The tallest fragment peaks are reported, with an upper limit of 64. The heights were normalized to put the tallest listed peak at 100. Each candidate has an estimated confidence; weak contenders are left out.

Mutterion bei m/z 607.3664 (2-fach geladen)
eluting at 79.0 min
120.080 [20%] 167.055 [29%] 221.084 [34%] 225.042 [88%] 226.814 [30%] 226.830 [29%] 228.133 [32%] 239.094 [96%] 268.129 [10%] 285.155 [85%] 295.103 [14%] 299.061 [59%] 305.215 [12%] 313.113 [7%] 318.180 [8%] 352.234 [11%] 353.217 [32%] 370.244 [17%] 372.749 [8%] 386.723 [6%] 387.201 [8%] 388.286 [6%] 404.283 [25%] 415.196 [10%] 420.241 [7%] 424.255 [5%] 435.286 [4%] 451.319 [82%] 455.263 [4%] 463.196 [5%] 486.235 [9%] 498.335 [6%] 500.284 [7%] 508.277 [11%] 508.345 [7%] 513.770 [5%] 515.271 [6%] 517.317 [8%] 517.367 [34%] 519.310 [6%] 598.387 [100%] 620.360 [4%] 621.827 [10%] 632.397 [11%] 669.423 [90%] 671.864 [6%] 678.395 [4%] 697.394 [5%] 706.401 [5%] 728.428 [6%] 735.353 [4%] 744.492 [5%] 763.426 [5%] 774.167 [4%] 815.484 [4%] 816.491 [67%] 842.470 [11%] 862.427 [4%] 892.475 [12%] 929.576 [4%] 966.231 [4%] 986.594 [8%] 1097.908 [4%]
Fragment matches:
mz,ion
598.387,y2
669.423,y3
285.155,b3
451.319,y1
816.491,y4
228.133,b2
120.080,Imm-F
305.215,intact tag
268.129,b3-NH3
318.180,int GLF
986.594,y6
929.576,y5
Best hit: LNGLFAFK(+304.21) - firm, 99%
Modifications: a TMTpro tag on K8 | Calculated mass: 1212.7191 Da | Precursor mass error: -0.7 ppm | Intensity explained: 41% | Bond coverage: 6 of 7 | Protein's organism: Bdellovibrio bacteriovorus | Measured neutral mass: 1212.718 Da | Residues whose order the peaks leave open: L1-N2

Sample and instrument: The protein sample was treated with trypsin for digestion. Spectrometer: Orbitrap Fusion Lumos.